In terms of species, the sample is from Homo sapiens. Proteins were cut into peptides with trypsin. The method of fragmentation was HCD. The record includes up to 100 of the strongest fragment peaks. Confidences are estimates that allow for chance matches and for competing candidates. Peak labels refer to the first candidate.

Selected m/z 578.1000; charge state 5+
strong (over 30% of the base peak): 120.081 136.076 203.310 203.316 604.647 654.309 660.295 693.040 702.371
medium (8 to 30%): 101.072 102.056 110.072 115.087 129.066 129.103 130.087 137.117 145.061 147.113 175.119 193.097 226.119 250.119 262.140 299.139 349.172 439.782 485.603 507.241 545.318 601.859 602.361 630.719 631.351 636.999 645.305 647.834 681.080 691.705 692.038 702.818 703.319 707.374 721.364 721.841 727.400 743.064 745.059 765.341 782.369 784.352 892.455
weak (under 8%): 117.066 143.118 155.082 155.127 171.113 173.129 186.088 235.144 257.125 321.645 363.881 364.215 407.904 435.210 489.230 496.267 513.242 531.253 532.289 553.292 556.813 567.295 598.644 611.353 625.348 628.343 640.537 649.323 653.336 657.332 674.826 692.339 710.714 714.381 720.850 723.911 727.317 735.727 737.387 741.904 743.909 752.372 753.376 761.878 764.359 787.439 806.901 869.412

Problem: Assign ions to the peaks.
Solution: 101.072 (immonium Q) | 102.056 (immonium E) | 110.072 (immonium H) | 120.081 (immonium F) | 129.103 (y1-H2O) | 130.087 (y1-NH3) | 147.113 (y1) | 257.125 (b5-H2O(2+)) | 262.140 (y2) | 321.645 (b6-H2O(2+)) | 349.172 (y3) | 489.230 (y5-H2O) | 507.241 (y5) | 513.242 (b5-H2O) | 531.253 (b5) | 553.292 (b15(3+)) | 604.647 (b17(3+)) | 636.999 (b18(3+)) | 654.309 (y6) | 660.295 (b6) | 691.705 (y19(3+)) | 692.038 (y19(3+) 13C) | 702.371 (b20(3+)) | 710.714 (y20(3+)) | 743.064 (y21(3+)) | 745.059 (b21(3+)) | 753.376 (y14-NH3(2+)) | 764.359 (y7-H2O) | 765.341 (y7-NH3) | 782.369 (y7)

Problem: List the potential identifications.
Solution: TDRGTEPGPIRPSHRPGPPVQFGTSDK - 0.99

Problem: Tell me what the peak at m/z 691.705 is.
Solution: m/z 691.705 represents y19(3+), namely the last 19 residues (PIRPSHRPGPPVQFGTSDK), charge 3+.